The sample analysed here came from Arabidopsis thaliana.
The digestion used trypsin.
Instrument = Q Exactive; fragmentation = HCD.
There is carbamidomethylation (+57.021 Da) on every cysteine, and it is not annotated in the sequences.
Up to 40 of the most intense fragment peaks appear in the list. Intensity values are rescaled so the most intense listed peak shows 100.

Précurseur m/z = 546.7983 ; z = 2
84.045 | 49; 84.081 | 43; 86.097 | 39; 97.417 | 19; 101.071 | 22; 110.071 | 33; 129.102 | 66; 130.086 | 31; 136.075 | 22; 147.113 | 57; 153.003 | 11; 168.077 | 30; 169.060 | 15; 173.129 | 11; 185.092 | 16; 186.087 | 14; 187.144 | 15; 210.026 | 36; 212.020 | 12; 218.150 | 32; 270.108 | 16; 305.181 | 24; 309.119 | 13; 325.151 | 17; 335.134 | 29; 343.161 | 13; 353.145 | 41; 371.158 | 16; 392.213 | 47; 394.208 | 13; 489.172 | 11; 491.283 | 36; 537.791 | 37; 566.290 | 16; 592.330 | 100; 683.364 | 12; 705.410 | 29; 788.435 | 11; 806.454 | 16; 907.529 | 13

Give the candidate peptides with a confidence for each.
QGTTLTVSSAK
Confidence: confident, 99%

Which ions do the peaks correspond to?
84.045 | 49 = Imm-Q-NH3; 84.081 | 43 = Imm-K-NH3; 86.097 | 39 = Imm-L/I; 97.417 | 19 = n/a; 101.071 | 22 = a1; 110.071 | 33 = n/a; 129.102 | 66 = y1-H2O; 130.086 | 31 = y1-NH3; 136.075 | 22 = n/a; 147.113 | 57 = y1; 153.003 | 11 = n/a; 168.077 | 30 = b2-H2O; 169.060 | 15 = b2-NH3; 173.129 | 11 = n/a; 185.092 | 16 = n/a; 186.087 | 14 = b2; 187.144 | 15 = n/a; 210.026 | 36 = n/a; 212.020 | 12 = n/a; 218.150 | 32 = y2; 270.108 | 16 = b3-NH3; 305.181 | 24 = y3; 309.119 | 13 = n/a; 325.151 | 17 = n/a; 335.134 | 29 = n/a; 343.161 | 13 = n/a; 353.145 | 41 = n/a; 371.158 | 16 = b4-NH3; 392.213 | 47 = y4; 394.208 | 13 = n/a; 489.172 | 11 = n/a; 491.283 | 36 = y5; 537.791 | 37 = precursor-H2O^2; 566.290 | 16 = n/a; 592.330 | 100 = y6; 683.364 | 12 = n/a; 705.410 | 29 = y7; 788.435 | 11 = n/a; 806.454 | 16 = n/a; 907.529 | 13 = n/a

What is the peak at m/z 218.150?
m/z 218.150 corresponds to y2, i.e. the last 2 residues (AK), charge 1+.

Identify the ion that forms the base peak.
The peak at m/z 592.330 comes from y6, that is, the last 6 residues (TVSSAK), charge 1+.

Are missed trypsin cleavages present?
There are none.

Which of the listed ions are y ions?
y1, y2, y3, y4, y5, y6 and y7.